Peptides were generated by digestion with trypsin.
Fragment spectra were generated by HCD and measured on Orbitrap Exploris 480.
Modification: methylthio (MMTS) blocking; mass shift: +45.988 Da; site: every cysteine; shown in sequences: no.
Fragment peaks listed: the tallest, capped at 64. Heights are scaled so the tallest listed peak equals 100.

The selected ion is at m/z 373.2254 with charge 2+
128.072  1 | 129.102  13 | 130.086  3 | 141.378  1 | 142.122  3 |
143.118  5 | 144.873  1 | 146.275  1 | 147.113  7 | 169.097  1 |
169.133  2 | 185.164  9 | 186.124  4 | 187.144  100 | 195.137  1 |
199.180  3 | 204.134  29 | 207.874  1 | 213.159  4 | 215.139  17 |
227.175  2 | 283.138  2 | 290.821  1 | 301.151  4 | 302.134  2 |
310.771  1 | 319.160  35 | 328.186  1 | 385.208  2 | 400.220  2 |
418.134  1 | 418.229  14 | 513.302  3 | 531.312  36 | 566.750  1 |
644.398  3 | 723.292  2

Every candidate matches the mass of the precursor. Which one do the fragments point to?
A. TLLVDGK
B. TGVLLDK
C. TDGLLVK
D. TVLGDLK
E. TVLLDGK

Which one? A, TLLVDGK.

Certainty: near certain
Matched peaks:
| m/z | ion |
|---|---|
| 129.102 | y1-H2O |
| 130.086 | y1-NH3 |
| 147.113 | y1 |
| 185.164 | internal-LV-CO |
| 186.124 | y2-H2O |
| 187.144 | a2 |
| 199.180 | internal-LL-CO |
| 204.134 | y2 |
| 213.159 | internal-LV |
| 215.139 | b2 |
| 227.175 | internal-LL |
| 301.151 | y3-H2O |
| 302.134 | y3-NH3 |
| 319.160 | y3 |
| 328.186 | internal-LVD |
| 385.208 | internal-LVDG |
| 400.220 | y4-H2O |
| 418.229 | y4 |
| 513.302 | y5-H2O |
| 531.312 | y5 |
| 644.398 | y6 |